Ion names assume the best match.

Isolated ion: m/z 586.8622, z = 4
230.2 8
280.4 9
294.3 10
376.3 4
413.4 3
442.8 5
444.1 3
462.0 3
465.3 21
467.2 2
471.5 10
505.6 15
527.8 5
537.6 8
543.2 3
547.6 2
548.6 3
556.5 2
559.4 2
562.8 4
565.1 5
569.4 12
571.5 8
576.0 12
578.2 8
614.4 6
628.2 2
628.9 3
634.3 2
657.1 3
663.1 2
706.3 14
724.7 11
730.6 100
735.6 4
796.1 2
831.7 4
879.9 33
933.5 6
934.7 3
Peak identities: y1 +K[TMT6plex] at 376.3; y2 +E at 505.6; y3 +E at 634.3; y4 +T at 735.6; y6 +PT at 933.5; y8^2 +K[Acetyl]K[TMT6plex] at 730.6; y11^2 +PAE at 879.9; b1^2 +[TMT6plex]-K[TMT6plex] at 294.3; b6^3 at 471.5; y6 iso1 at 934.7
Suggested sequence: [TMT6plex]-K[TMT6plex]PAEK[Acetyl]K[TMT6plex]PTTEEK[TMT6plex]
Match confidence: 0.99
Mods: a TMT 6/10/11-plex tag on the N-terminus, a TMT 6/10/11-plex tag on K1, acetylation on K5, a TMT 6/10/11-plex tag on K6 and a TMT 6/10/11-plex tag on K12
Calculated mass: 2343.4185 Da
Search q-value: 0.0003
From protein: Large ribosomal subunit protein uL4 (RPL4, P36578)
Position in protein: 412-423
Species: Homo sapiens
Observed mass: 2343.420 Da
Order not shown by the fragments: P2-E4, K5-K6, P7-T8

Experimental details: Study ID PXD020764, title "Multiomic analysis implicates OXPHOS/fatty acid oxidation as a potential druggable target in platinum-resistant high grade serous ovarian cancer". The sample under study is from Homo sapiens. The sample: material: cells; health: high grade serous ovarian cancer; extract: acetyl-lysine peptide enrichment (acetylome); multiplexed conditions: cell line pairs (platinum-sensitive and resistant), carboplatin 8 h, 24 h or vehicle, plus bridge channel. Protease used: trypsin. The peptide ions were fragmented by CID; the mass spectrometer was Orbitrap Fusion. MS2 resolution: low (0.5 m/z tolerance).